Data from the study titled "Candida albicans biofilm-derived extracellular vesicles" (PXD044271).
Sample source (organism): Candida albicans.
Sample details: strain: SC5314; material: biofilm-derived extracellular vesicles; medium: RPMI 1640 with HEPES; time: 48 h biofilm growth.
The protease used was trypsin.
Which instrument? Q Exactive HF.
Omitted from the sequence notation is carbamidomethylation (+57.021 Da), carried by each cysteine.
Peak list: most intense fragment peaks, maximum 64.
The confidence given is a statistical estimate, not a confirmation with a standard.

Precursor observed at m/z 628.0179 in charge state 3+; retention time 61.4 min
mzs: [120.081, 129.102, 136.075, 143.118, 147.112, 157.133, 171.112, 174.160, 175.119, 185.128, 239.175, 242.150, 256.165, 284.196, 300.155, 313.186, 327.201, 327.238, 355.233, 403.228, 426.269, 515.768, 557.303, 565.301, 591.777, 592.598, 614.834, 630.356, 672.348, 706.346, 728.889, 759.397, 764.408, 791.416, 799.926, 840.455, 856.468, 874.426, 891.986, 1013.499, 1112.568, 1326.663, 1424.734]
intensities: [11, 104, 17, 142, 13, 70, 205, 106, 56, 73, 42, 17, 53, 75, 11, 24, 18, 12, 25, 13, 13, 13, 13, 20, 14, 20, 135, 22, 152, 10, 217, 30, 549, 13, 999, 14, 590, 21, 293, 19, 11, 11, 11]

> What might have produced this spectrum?
VAIAALDVVRDENLVER
Match confidence: near certain, 99%
Other possibilities: -

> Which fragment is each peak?
143.118 = a2 | 157.133 = int AI-CO | 171.112 = b2 | 175.119 = y1 | 185.128 = int AI | 256.165 = int AIA | 284.196 = b3 | 300.155 = int ALD | 327.201 = int NLV | 327.238 = a4 | 355.233 = b4 | 403.228 = y3 | 426.269 = b5 | 515.768 = y8++ | 565.301 = y9++ | 614.834 = y10++ | 630.356 = y5 | 672.348 = y11++ | 728.889 = y12++ | 759.397 = y6 | 764.408 = y13++ | 791.416 = y14-NH3++ | 799.926 = y14++ | 856.468 = y15++ | 874.426 = y7 | 891.986 = y16++ | 1013.499 = y8-NH3 | 1112.568 = y9-NH3 | 1326.663 = y11-NH3

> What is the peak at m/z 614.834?
Peak at m/z 614.834, assigned y10++: the last 10 residues (VVRDENLVER), charge 2+.

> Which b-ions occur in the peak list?
b2, b3, b4 and b5.